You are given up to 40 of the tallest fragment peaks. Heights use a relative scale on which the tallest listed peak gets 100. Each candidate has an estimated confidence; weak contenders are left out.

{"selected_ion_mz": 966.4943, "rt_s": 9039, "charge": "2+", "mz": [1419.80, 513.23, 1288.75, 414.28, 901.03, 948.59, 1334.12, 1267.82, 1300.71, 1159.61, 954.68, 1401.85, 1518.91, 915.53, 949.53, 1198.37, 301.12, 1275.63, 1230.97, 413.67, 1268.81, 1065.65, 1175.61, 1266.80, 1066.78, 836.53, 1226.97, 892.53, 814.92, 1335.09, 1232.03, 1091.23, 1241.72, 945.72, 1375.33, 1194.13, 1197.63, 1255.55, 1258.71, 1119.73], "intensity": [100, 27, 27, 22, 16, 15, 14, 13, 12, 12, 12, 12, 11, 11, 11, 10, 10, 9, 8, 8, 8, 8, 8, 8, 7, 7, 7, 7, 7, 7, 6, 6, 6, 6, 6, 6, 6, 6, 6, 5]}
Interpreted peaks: y12 1419.80, b4 513.23, b3 414.28, b15++ 901.03, b11 1300.71, a10 1159.61, y13 1518.91, y8 915.53, b2 301.12, y10 1175.61, b14++ 836.53
Putative peptide: (cam)-DQLVPFMEGLLNKEEI (0.70) / another sequence or form (0.30)

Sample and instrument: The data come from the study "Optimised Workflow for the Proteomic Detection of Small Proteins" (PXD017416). Taxon: Bacillus subtilis subsp. subtilis str. 168. Sample conditions: strain: 168 trp+; material: cells; extract: trypsin digest; method: LTQ Orbitrap Elite, CID. The peptides come from proteins digested with trypsin. Fragmentation used: CID. Expect fragment mass errors of up to 0.5 m/z.